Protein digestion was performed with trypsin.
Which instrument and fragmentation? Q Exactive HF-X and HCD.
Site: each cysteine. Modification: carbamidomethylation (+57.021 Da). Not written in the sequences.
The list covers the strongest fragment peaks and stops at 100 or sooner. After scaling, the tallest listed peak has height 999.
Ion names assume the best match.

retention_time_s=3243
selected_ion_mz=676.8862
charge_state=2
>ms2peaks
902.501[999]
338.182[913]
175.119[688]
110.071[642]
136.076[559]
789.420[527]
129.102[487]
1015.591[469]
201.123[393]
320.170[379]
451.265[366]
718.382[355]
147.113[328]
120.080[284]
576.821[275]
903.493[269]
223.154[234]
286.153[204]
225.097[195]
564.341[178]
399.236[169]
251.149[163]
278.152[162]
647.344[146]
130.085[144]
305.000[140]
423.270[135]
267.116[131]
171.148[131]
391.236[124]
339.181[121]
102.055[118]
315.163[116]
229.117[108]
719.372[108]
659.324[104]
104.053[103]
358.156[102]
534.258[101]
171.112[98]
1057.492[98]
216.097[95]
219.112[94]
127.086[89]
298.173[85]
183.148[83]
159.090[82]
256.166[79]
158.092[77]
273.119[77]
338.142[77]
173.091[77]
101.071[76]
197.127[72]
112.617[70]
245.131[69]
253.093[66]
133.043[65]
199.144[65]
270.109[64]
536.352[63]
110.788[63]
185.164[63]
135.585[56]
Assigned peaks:
y1 +R 175.119
y5 534.258
y6 +L 647.344
y7 +A 718.382
y8 +A 789.420
y9 +L 902.501
y10 +I 1015.591
y11^2 +H 576.821
b2 +IS 201.123
b3 +H 338.182
b4 +I 451.265
y1-NH3 158.092
b3-H2O 320.170
a4 423.270
int QS 216.097
int HI-CO 223.154
int SH 225.097
int HI 251.149
int LAA 256.166
int QSG 273.119
imm(Q) 101.071
imm(H) 110.071
Suggested sequence: ISHILAALQSGSR 0.99
Modified residues: none
Molecular formula: C58H101N19O18
Calculated monoisotopic mass: 1351.7572 Da
Intensity explained: 56%
Cleavages seen: 8 of 12
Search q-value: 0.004
Residues the ladder does not order: I1-S2, Q9-S12